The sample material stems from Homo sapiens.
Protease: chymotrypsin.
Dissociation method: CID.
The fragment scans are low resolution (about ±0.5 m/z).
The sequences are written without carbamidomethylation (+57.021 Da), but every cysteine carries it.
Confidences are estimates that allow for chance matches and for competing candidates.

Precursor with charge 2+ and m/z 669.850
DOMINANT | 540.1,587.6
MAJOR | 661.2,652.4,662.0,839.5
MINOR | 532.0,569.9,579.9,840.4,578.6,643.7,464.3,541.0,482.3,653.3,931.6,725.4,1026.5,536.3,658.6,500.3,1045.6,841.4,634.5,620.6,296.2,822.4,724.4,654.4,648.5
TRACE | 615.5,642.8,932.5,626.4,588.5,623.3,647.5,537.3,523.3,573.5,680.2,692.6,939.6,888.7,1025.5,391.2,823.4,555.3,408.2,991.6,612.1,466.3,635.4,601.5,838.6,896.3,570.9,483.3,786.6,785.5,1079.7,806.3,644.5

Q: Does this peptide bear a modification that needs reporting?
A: No, none.

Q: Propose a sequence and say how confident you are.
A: VTISVDTSKNQF (prob. 99%)

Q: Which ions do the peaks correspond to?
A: 296.2 = b3-H2O | 391.2 = y3-NH3 | 408.2 = y3 | 466.3 = b9 2+ | 482.3 = b5-H2O | 500.3 = b5 | 523.3 = b10 2+ | 536.3 = y4 | 569.9 = y10 2+ | 587.6 = b11 2+ | 615.5 = b6 | 620.6 = y11 2+ | 623.3 = y5 | 661.2 = parent-H2O 2+ | 724.4 = y6 | 785.5 = b8-H2O | 822.4 = y7-NH3 | 823.4 = y7-NH3 isotope | 839.5 = y7 | 840.4 = y7 isotope | 931.6 = b9 | 1025.5 = y9 | 1045.6 = b10